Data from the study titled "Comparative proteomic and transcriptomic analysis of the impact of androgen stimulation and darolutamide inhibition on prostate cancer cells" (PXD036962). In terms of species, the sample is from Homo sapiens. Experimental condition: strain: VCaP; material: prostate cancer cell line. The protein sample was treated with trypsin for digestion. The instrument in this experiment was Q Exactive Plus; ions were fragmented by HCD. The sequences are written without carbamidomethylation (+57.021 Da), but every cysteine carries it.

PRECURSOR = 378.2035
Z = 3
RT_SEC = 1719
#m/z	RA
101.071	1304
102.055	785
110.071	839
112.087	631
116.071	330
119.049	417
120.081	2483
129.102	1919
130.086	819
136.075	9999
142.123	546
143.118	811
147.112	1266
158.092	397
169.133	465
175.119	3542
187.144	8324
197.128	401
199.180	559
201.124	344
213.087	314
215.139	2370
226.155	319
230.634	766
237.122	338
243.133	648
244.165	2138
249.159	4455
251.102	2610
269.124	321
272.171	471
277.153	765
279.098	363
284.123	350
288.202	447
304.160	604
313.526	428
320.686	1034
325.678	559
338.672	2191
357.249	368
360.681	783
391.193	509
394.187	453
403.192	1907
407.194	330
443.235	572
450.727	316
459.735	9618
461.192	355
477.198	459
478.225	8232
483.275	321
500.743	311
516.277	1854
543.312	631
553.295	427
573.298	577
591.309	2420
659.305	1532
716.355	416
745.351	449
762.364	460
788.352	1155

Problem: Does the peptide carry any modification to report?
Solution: Negative.

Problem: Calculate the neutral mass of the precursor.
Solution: 1131.589 Da = 3 × (m/z − 1.00728).

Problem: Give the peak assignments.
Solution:
m/z 102.06: immonium E
m/z 112.09: immonium R-NH3
m/z 158.09: y1-NH3
m/z 175.12: y1
m/z 187.14: a2
m/z 197.13: b2-H2O
m/z 215.14: b2
m/z 230.63: y3^2
m/z 304.16: y2
m/z 338.67: y5^2
m/z 394.19: y6-H2O^2
m/z 403.19: y6^2
m/z 443.24: y3-NH3
m/z 450.73: y7-H2O^2
m/z 459.74: y7^2
m/z 516.28: y8^2
m/z 659.31: y5-NH3
m/z 788.35: y6-NH3

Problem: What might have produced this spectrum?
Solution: TLLESERER
Match confidence: 99%

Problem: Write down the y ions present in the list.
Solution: y1, y2, y3, y5, y6, y7 and y8.